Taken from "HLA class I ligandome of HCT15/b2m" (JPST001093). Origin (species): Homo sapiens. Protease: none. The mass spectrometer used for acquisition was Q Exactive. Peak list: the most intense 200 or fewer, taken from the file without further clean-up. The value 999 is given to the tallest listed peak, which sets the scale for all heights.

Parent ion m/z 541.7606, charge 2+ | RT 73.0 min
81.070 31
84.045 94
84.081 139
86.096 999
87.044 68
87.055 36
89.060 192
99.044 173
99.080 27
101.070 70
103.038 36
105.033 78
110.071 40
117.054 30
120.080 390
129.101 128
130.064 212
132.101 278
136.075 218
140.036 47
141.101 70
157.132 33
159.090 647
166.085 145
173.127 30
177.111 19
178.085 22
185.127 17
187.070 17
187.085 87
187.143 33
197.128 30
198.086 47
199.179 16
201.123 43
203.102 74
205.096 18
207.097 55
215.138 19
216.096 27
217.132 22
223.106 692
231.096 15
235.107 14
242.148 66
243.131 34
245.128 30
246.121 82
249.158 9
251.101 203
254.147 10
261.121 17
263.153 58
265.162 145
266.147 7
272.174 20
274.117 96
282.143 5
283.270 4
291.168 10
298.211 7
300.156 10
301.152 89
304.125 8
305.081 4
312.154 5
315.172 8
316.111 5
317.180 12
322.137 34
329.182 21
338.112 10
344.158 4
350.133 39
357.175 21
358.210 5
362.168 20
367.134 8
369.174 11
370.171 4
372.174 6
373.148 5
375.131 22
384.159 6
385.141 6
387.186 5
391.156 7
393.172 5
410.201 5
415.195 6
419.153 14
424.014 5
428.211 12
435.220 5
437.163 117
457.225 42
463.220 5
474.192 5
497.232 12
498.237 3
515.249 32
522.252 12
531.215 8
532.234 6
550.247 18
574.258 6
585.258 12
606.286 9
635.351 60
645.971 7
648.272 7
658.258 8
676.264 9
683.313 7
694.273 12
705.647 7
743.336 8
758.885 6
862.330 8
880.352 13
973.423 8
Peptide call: SYADIQSWL
Estimated confidence: 90%
Modified residues: none
Formula: C50H71N11O16
Precursor mass error: -1.3 ppm
Intensity explained: 54%
Bonds covered: 5 of 8
Protein match: Kinesin-like protein KIF14 (KIF14, Q15058)
Species: Homo sapiens
Measured neutral mass: 1081.507 Da
Order taken from the database: S1-Y2, Q6-W8
Fragment ions:
immonium Q-NH3	84.045
immonium L/I	86.096
immonium Q	101.070
y1	132.101
immonium Y	136.075
immonium W	159.090
int. AD	187.070
int. QS-H2O	198.086
int. QS	216.096
a2	223.106
int. YA	235.107
int. IQ	242.148
int. SW-CO	246.121
b2	251.101
int. SW	274.117
b3-H2O	304.125
b3	322.137
int. IQS	329.182
int. YAD	350.133
int. DIQ	357.175
b4-H2O	419.153
int. ADIQ	428.211
b4	437.163
a5	522.252
b5-H2O	532.234
b5	550.247